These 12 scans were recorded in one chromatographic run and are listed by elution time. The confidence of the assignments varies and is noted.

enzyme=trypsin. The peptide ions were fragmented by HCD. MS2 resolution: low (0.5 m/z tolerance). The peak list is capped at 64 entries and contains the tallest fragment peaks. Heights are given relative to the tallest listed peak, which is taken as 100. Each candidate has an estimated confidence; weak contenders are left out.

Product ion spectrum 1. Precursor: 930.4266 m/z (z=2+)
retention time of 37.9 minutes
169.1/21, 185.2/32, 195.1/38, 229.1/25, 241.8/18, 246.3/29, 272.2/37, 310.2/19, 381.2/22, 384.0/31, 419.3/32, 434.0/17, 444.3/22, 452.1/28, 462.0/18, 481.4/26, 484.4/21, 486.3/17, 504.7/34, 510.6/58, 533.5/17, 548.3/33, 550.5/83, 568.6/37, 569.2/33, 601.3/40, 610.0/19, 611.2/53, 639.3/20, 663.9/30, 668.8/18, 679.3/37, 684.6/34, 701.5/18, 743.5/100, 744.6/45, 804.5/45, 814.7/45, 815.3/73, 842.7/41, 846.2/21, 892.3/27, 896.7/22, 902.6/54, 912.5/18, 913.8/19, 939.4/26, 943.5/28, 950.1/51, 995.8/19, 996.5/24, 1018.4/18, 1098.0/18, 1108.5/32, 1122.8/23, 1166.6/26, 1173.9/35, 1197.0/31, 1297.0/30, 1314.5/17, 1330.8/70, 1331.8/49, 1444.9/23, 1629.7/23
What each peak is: y2 = 272.2, y3 = 419.3, y4 = 548.3, y7 = 815.3, y8 = 943.5, y12 = 1330.8, b2 = 185.2, b6 = 601.3, y12 13C = 1331.8
Match: LAESEASNDQAPVQ(deam)M(ox)PR, 80%; else LAESEASNDQ(deam)APVQM(ox)PR, 10%

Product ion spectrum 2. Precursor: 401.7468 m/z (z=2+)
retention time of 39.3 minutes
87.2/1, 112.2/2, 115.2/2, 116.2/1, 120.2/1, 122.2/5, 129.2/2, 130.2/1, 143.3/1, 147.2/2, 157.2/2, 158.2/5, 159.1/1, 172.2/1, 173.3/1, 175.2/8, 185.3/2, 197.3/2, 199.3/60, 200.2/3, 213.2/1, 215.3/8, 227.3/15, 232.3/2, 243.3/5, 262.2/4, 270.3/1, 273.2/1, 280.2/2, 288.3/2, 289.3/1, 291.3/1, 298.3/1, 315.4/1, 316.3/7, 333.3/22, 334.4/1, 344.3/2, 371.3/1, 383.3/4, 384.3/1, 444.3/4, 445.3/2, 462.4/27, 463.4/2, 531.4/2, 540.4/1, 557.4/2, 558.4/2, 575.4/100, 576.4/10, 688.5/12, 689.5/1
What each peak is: y1 = 175.2, y2 = 232.3, y3 = 333.3, y4 = 462.4, y5 = 575.4, y5++ = 288.3, y6 = 688.5, b2 = 227.3, y1-NH3 = 158.2, y2-NH3 = 215.3, y3-NH3 = 316.3, y4-H2O = 444.3, y5-NH3 = 558.4, a2 = 199.3, y4 13C = 463.4, y5 13C = 576.4, y6 13C = 689.5
Match: LIIETGR selected as M+1, 99%
Cleavages seen: 6 of 6

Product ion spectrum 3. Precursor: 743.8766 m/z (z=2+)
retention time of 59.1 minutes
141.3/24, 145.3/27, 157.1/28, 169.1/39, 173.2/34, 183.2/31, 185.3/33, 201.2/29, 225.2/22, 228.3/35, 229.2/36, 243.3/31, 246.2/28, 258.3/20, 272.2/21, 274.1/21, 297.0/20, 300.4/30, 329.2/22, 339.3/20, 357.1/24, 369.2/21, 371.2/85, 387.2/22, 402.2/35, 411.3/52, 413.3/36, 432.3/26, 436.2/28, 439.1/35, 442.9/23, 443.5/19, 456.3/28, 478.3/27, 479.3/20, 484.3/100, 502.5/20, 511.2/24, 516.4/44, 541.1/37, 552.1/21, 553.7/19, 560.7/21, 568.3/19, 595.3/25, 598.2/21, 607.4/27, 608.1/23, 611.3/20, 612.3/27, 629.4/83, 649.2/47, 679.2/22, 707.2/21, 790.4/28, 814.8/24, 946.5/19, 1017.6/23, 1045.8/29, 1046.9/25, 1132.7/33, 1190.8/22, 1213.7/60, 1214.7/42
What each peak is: nothing assigned
Match: no peptide assigned

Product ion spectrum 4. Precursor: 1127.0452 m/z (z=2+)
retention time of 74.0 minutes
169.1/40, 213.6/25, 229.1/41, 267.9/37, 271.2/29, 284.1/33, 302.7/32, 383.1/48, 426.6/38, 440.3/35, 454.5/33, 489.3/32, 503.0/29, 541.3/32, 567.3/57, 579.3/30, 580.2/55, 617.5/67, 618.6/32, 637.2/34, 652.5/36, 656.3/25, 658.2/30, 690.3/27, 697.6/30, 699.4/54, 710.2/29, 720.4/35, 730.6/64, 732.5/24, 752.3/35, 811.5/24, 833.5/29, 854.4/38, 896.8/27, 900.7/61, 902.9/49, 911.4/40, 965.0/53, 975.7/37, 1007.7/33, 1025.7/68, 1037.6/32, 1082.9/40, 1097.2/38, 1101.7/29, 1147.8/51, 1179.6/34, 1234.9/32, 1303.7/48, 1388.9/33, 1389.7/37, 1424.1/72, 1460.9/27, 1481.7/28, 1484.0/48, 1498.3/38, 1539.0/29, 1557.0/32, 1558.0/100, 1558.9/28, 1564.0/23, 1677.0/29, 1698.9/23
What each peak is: y13 = 1388.9, y14++ = 730.6, y15 = 1557.0, b2 = 169.1, b6 = 567.3
Match: APADVIEPAPEWTTRPGASTEG selected as M+1, 60%; else anything else, 40%

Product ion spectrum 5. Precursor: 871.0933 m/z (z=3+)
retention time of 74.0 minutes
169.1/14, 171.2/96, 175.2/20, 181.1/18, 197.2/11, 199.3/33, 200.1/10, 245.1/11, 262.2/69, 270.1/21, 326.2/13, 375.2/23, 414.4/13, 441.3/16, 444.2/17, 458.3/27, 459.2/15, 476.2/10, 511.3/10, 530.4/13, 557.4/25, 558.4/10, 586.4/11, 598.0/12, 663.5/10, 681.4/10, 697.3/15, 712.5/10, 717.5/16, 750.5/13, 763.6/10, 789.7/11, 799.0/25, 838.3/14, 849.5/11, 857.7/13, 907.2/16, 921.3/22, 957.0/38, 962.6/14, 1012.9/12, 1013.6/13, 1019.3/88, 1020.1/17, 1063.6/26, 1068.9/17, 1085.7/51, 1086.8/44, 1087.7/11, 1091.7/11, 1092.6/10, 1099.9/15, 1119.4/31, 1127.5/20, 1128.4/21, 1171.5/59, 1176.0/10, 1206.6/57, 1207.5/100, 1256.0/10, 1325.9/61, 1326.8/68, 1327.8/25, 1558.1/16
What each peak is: y1 = 175.2, y7 = 750.5, y8 = 849.5, y9 = 962.6, y10 = 1091.7, y12 = 1325.9, y12++ = 663.5, y15++ = 799.0, y17++ = 921.3, y19++ = 1019.3, y20++ = 1068.9, y21++ = 1119.4, b3 = 375.2, b4 = 476.2, b4-H2O = 458.3, b5-H2O = 557.4, b2-NH3 or y2-NH3 = 245.1, b2 or y2 = 262.2, y22++ or b22++ = 1176.0, b5-H2O 13C = 558.4
Match: NM(ox)ITVPVEN(deam)GTIPHEIVGENSTSR, 90%
Mass error: -0.6 ppm
Cleavages seen: 11 of 23

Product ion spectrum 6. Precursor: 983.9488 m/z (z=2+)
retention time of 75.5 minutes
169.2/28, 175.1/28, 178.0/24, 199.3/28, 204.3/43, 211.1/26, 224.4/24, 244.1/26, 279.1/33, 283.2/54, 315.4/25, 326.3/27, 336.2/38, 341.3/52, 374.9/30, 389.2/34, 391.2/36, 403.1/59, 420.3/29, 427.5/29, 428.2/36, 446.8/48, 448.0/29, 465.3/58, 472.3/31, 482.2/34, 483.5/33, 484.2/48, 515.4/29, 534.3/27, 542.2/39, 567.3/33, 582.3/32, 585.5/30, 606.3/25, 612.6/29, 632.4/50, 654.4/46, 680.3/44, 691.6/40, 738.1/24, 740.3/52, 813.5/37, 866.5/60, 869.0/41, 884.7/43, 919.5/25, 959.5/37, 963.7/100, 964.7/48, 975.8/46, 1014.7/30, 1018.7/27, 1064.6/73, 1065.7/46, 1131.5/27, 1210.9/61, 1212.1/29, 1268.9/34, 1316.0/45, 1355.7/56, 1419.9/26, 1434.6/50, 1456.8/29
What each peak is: y7 = 866.5, y8 = 963.7, y9 = 1064.6, y10++ = 606.3, y11 = 1268.9, y12 = 1355.7, b13 = 1456.8, b4-H2O = 465.3, b6-H2O = 680.3, a2 = 283.2, y8 13C = 964.7, y9 13C = 1065.7
Match: FYGDQSGFTPEVQEAYK selected as M+1, 99%
Cleavages seen: 7 of 16

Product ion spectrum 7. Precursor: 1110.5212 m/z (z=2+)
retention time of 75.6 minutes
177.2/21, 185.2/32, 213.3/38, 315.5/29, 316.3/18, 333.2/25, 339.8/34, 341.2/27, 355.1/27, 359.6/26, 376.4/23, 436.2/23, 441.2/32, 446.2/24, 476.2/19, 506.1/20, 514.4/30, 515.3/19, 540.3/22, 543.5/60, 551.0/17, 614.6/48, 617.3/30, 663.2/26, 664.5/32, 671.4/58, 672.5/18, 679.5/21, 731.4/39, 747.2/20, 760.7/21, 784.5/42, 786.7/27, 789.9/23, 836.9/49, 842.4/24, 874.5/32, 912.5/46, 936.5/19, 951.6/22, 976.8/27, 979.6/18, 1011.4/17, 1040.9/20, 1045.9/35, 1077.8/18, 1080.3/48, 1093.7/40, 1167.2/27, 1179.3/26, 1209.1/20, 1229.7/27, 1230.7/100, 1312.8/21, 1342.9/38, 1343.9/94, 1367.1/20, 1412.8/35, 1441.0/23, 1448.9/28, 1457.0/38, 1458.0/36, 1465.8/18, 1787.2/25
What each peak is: y3 = 333.2, y4 = 446.2, y5 = 543.5, y6 = 671.4, y11 = 1230.7, y12 = 1343.9, y13 = 1457.0, y16 = 1787.2, y18++ = 979.6, y3-NH3 = 316.3, y6 13C = 672.5, y13 13C = 1458.0
Match: FDGNAC(cam)VLLNN(deam)NSEQPIGTR, 25%; else FDGNAC(cam)VLLN(deam)NNSEQPIGTR, 25%; else FDGNAC(cam)VLLNNN(deam)SEQPIGTR, 20%; else FDGN(deam)AC(cam)VLLNNNSEQPIGTR, 10%; else anything else, 20%

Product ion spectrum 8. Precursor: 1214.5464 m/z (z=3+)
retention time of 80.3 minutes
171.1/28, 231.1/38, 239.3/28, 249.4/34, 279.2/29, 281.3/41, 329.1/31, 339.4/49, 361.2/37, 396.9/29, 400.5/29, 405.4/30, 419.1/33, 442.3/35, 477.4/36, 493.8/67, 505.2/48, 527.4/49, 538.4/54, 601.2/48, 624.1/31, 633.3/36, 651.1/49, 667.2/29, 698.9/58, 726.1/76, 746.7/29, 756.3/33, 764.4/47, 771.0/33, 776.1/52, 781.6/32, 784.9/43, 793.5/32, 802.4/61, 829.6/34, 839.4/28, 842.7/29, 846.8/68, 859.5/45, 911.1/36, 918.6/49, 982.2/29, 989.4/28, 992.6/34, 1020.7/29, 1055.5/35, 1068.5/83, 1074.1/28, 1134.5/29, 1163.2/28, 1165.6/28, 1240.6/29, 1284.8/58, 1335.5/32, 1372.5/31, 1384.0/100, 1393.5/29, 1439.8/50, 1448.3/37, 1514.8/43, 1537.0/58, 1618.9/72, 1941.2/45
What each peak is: y3 = 400.5, y10 = 1284.8, y22++ = 1335.5, y23++ = 1384.0
Match: LDAATM(ox)QQPVSDADLQSYYDQHQDQFTQPQR selected as M+1, 30%; else anything else, 70%

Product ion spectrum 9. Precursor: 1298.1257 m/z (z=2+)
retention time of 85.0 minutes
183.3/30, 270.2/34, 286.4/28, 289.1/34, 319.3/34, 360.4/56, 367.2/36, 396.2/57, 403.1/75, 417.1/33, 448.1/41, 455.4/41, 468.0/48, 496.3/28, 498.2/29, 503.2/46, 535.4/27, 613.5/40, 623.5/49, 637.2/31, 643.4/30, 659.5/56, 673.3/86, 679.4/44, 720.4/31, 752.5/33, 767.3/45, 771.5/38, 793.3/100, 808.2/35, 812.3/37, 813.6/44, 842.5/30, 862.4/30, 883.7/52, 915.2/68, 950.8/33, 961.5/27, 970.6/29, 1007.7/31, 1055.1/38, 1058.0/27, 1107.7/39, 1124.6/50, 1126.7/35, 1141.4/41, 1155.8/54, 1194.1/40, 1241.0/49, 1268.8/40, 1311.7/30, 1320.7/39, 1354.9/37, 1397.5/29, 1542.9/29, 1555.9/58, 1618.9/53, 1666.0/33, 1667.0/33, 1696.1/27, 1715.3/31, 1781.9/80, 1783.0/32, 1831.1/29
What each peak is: y4 = 448.1, y5 = 535.4, y7 = 812.3, y13 = 1354.9, y16 = 1666.0, b15 = 1542.9, b11-H2O = 1124.6, y16 13C = 1667.0
Match: SVANSQDIDLVVDAN(deam)AVAYNSSDVK, 25%; else anything else, 75%

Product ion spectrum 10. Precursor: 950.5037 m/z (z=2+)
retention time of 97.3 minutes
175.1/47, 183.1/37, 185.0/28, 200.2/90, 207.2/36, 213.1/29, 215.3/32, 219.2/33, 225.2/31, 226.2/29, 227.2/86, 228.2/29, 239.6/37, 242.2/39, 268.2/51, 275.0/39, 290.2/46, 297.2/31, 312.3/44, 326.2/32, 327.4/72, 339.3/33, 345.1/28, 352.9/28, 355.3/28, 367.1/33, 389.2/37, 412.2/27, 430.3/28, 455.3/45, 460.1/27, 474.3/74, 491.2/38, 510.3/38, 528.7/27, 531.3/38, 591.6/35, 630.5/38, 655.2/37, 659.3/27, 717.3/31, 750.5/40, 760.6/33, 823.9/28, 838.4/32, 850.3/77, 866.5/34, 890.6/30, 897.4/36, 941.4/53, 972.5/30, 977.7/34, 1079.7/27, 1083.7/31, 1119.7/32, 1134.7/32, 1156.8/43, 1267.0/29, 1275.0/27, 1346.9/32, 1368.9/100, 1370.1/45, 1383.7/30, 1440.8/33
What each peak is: y1 = 175.1, y2 = 290.2, y9 = 972.5, y11 = 1156.8, y13 = 1368.9, b2 = 242.2, b3 = 389.2, b5 = 531.3, b2-NH3 = 225.2, y4 or b4 = 460.1, precursor-H2O++ = 941.4
Match: LQFAAPDALADNIVVADR selected as M+1, 90%
Cleavages seen: 7 of 17

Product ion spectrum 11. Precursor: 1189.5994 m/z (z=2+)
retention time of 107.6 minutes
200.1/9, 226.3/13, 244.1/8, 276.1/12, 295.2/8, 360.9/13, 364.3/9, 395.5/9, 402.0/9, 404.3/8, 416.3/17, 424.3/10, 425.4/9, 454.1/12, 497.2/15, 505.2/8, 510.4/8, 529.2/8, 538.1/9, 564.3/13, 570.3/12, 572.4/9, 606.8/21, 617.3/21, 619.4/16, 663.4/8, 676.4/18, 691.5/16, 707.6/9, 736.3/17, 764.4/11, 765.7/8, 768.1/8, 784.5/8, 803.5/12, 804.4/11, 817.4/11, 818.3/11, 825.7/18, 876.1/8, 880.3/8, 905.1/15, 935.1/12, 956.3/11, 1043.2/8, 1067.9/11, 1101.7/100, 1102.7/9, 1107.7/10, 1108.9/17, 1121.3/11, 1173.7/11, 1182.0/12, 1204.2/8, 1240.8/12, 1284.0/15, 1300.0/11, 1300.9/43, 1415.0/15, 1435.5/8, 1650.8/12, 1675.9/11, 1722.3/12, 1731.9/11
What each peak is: y11 = 1101.7, y13 = 1300.9, y14++ = 707.6, b5 = 564.3, b7 = 736.3, b6-H2O = 617.3, y11 13C = 1102.7
Match: DFSLTATDLLQAPEGSVTEAGVR selected as M+1, 60%; else anything else, 40%

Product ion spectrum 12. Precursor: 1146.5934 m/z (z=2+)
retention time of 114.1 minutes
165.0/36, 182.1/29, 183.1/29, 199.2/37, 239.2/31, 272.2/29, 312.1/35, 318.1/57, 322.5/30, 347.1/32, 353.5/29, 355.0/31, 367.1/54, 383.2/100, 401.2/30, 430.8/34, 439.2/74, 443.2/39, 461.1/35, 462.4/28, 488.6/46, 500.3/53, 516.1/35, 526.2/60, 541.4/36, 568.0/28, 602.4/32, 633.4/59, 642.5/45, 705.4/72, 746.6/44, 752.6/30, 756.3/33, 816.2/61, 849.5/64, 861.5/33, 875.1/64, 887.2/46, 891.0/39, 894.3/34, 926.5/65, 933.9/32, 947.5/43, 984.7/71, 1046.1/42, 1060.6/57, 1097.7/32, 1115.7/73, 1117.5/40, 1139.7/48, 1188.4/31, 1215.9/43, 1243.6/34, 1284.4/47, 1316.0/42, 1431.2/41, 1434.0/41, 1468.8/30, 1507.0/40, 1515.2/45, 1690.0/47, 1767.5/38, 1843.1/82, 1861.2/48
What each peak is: y2 = 272.2, y10 = 1115.7, y12 = 1316.0, y17 = 1861.2, b3 = 318.1, b6 = 633.4, b7 = 746.6, b8 = 861.5, b5-H2O = 500.3
Match: FGIISDLDDTVIQSDVTSLPR selected as M+1, 85%; else anything else, 15%
Cleavages seen: 8 of 20